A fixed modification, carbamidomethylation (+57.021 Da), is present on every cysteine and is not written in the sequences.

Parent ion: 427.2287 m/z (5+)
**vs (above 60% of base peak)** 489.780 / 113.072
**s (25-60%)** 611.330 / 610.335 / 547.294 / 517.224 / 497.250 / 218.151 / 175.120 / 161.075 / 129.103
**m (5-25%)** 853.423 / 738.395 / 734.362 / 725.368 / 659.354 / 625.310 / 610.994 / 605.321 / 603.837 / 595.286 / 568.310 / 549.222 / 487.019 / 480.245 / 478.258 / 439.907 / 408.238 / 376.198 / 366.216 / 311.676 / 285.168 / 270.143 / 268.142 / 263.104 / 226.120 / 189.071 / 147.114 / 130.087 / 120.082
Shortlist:
* GMLQRPDQLDKVEQYRR [99%]
Molecular formula: C90H150N30O28S
Precursor mass error: +5.4 ppm
Matched intensity: 44%
Bond coverage: 9 of 16
Species: Homo sapiens
Precursor neutral mass: 2131.107 Da
Annotated peaks: 175.120 = y1, 311.676 = y4^2, 376.198 = y5^2, 489.780 = y7^2, 547.294 = y8^2, 603.837 = y9^2, 568.310 = y13^3, 610.994 = y14^3, 189.071 = b2, 605.321 = y4-NH3, 734.362 = y5-NH3, 659.354 = y10-NH3^2, 161.075 = a2, 497.250 = int. QRPD, 611.330 = y14^3+i

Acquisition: The material is from Homo sapiens. Peptides were fragmented with HCD.